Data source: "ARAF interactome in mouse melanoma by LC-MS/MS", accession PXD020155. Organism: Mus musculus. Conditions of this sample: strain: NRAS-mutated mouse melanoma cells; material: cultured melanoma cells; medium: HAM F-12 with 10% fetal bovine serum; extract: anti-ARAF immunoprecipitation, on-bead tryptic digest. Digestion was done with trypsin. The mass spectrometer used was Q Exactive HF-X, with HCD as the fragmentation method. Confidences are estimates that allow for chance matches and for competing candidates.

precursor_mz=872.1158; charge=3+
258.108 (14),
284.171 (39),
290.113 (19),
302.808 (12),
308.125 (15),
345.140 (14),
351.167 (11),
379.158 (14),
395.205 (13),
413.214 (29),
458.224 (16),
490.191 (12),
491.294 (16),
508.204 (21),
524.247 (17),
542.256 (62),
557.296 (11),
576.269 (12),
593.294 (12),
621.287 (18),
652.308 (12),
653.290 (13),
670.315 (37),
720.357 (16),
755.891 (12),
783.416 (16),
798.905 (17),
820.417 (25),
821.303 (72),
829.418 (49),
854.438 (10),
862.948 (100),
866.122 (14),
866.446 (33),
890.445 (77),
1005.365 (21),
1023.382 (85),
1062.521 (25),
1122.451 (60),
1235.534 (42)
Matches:
  HEARPLADLRDNSVSSFLDSTRK - possible
Neutral mass: 2613.326 Da
Marked peaks: 862.95 = y(15)²⁺; 890.45 = b(8); 866.45 = p-NH3³⁺; 1062.52 = b(19)²⁺; 783.42 = y(21)³⁺; 491.29 = y(4); 866.12 = p-H2O³⁺; 854.44 = y(15)-NH3²⁺